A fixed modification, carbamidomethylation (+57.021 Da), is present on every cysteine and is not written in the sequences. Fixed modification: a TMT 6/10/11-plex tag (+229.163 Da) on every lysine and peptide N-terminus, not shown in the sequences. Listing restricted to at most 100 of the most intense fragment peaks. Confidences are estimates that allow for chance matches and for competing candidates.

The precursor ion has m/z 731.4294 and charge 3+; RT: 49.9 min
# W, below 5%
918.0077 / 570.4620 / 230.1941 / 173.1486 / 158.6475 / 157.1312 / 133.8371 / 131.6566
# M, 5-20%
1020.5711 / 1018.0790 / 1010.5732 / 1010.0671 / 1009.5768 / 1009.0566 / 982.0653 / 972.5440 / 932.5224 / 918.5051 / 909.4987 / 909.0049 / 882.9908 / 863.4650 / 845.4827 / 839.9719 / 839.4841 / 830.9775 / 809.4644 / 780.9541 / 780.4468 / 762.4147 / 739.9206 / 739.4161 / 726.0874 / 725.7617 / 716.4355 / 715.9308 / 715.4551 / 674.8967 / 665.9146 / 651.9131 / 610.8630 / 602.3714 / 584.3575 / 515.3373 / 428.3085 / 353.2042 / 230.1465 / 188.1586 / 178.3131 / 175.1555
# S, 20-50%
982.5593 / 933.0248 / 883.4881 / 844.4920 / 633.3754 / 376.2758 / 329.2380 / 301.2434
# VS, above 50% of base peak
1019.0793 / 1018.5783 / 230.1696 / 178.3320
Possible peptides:
  VVSSIEQKTEGAEK - very strong
Modified residues: only the fixed ones
Formula: C87[13C]12H169N20[15N]3O31
Precursor mass error: -0.2 ppm
Bonds covered: 11 of 13
From protein: 14-3-3 protein zeta/delta (YWHAZ, P63104)
Position in protein: 61-74
Taxon: Homo sapiens
Residues the ladder does not order: G11-E13
Labelled peaks:
376.2758 y1
633.3754 y4
762.4147 y5
863.4650 y6
610.8630 y7 2+
674.8967 y8 2+
739.4161 y9 2+
839.4841 y11 2+
882.9908 y12 2+
932.5224 y13 2+
329.2380 b1
428.3085 b2
515.3373 b3
602.3714 b4
715.4551 b5
844.4920 b6
972.5440 b7
715.9308 b9 2+
780.4468 b10 2+
909.0049 b13 2+
584.3575 b4-H2O
301.2434 a1
725.7617 p-NH3 3+
230.1696 cleaved tag
716.4355 b9 2+ isotope
739.9206 y9 2+ isotope
883.4881 y12 2+ isotope

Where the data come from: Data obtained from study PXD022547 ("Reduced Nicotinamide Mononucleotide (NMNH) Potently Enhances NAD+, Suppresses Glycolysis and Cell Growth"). Sample origin: Homo sapiens. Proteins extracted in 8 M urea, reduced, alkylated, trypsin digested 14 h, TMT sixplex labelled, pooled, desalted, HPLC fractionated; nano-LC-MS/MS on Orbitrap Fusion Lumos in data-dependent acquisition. Protein cleavage by trypsin. Run on Orbitrap Fusion Lumos, fragmented with HCD.